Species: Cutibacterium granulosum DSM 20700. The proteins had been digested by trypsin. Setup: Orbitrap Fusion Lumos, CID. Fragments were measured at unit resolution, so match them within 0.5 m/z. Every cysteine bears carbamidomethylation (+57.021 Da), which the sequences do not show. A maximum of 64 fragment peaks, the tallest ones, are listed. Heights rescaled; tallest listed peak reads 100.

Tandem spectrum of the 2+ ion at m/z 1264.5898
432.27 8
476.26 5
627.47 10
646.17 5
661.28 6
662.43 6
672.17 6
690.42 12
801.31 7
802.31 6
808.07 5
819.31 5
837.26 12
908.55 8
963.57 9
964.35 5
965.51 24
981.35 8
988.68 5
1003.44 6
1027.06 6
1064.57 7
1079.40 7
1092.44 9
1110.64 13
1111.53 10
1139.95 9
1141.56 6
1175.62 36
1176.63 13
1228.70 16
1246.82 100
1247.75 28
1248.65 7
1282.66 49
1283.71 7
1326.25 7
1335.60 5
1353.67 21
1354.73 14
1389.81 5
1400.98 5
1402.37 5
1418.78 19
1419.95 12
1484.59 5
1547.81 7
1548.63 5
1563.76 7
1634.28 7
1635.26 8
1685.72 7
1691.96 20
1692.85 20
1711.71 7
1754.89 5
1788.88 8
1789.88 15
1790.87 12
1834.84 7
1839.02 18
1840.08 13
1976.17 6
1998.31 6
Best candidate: SSYTNHFGSEGDAPIGTIFDVTGR
Estimated probability: 99%
Modifications: none; Molecular formula: C110H162N30O39; Precursor error: +1.4 ppm; Explained intensity: 70%; Cleavages seen: 11 of 23; Source protein: SH3b domain-containing protein (L860_00780, A0A9X5R1I5); Position in protein: 143-166; Observed mass: 2527.165 Da
Fragment matches: y12 1246.82 | b12 1282.66 | y11 1175.62 | y12 isotope 1247.75 | y9 965.51 | b13 1353.67 | y17 isotope 1692.85 | y17 1691.96 | y14 1418.78 | y18 1839.02 | y12-H2O 1228.70 | b13 isotope 1354.73 | b10 1110.64 | y18 isotope 1840.08 | y11 isotope 1176.63 | y14 isotope 1419.95 | b6 690.42 | b10 isotope 1111.53 | b9-H2O 963.57 | b10-H2O 1092.44 | y4 432.27 | y8 908.55 | b15 1563.76 | b18 1834.84 | y15 1547.81 | b12 isotope 1283.71 | a6 662.43 | y19 1976.17 | y19++ 988.68 | b13-H2O 1335.60 | y15 isotope 1548.63 | y14-H2O 1400.98